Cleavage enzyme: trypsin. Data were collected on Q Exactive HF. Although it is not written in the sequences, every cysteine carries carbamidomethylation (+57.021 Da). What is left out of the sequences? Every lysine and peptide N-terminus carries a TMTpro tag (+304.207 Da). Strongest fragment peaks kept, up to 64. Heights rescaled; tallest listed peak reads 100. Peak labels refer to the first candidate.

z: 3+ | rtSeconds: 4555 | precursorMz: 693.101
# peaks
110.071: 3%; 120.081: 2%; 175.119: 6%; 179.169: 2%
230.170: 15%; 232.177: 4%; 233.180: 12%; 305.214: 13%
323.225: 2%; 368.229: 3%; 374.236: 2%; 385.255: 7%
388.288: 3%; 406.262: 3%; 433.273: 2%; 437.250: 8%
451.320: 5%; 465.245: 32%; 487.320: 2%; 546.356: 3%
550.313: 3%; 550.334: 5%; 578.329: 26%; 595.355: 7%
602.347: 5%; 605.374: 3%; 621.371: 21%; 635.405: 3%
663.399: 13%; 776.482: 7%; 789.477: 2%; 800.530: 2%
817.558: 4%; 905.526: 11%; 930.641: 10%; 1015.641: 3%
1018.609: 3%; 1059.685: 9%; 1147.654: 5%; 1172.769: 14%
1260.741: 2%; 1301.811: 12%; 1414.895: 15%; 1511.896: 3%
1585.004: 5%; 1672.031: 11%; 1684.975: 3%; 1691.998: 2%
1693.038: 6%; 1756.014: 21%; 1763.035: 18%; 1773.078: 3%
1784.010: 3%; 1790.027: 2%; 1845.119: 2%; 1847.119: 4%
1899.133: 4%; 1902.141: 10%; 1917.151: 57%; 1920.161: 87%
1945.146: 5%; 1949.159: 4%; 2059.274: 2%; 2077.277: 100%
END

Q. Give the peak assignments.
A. 175.119 = y1 +R, 385.255 = y3 +PL, 817.558 = y4 +K, 930.641 = y5 +I, 1059.685 = y6 +E, 1172.769 = y7 +I, 1301.811 = y8 +E, 1414.895 = y9 +I, 1585.004 = y11 +GI, 1672.031 = y12 +S, 406.262 = b1 +T, 550.313 = b3 +SG, 663.399 = b4 +I, 776.482 = b5 +I, 905.526 = b6 +E, 1018.609 = b7 +I, 1147.654 = b8 +E, 1260.741 = b9 +I, 1693.038 = b10 +K, 368.229 = y3-NH3, 800.530 = y4-NH3, 1773.078 = b11-NH3, 635.405 = a4, 2077.277 = prec, 305.214 = cleaved tag

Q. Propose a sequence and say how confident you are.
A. TSGIIEIEIKPLR (0.99)

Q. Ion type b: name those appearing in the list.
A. b1, b3, b4, b5, b6, b7, b8, b9 and b10.

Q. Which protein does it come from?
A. Metal transporter CNNM2 (Cnnm2, Q5U2P1), residues 169 to 181.

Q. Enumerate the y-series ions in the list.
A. y1, y3, y4, y5, y6, y7, y8, y9, y11 and y12.

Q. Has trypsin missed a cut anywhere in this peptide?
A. No, none.